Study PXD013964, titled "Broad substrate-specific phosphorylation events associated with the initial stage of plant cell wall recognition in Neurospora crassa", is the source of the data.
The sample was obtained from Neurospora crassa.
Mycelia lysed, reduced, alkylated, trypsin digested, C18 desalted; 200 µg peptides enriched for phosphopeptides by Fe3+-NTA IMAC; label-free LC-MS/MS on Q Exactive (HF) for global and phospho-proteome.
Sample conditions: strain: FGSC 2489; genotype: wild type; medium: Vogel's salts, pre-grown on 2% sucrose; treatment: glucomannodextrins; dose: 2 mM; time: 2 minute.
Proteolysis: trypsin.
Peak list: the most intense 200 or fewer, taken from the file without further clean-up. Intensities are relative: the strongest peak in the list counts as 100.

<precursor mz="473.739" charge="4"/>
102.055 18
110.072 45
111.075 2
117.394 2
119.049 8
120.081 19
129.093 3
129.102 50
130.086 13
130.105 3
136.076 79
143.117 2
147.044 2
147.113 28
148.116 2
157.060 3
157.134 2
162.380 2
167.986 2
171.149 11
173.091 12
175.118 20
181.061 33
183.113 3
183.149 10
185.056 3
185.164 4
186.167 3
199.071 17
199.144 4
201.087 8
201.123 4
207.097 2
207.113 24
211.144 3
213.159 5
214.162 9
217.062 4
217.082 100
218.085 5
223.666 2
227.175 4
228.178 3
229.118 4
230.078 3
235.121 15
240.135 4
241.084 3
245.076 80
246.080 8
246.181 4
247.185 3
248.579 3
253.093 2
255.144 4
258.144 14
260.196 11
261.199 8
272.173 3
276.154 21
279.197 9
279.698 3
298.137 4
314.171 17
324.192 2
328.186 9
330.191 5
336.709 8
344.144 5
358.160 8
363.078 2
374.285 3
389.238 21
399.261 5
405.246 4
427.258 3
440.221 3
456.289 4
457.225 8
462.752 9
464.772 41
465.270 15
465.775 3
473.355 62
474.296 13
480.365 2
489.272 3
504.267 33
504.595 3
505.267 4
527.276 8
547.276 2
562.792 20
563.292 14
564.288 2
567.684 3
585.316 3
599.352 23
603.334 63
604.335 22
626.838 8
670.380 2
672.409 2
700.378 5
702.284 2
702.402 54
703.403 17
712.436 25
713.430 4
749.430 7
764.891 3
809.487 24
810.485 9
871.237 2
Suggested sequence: YAEEFKAEHDDLIRR, high, 99%
Mods: none
Elemental formula: C83H126N24O27
Calculated monoisotopic mass: 1890.9224 Da
Backbone bonds with an ion: 9 of 14
Protein: Transketolase (NCU01328, F5HDV2)
Position in protein: 320-334
Measured neutral mass: 1890.927 Da
Peak labels:
imm E	102.055
imm H	110.072
imm H isotope	111.075
imm F	120.081
imm Y	136.076
y1	175.118
a2	207.113
y4^2+	279.197
y4^2+ isotope	279.698
y5^2+	336.709
internal DDL	344.144
internal DDLI	457.225
y7^2+	462.752
y8^2+	527.276
y9^2+	562.792
y9^2+ isotope	563.292
y10^2+	626.838
y5	672.409
y11^2+	700.378
y12^2+	764.891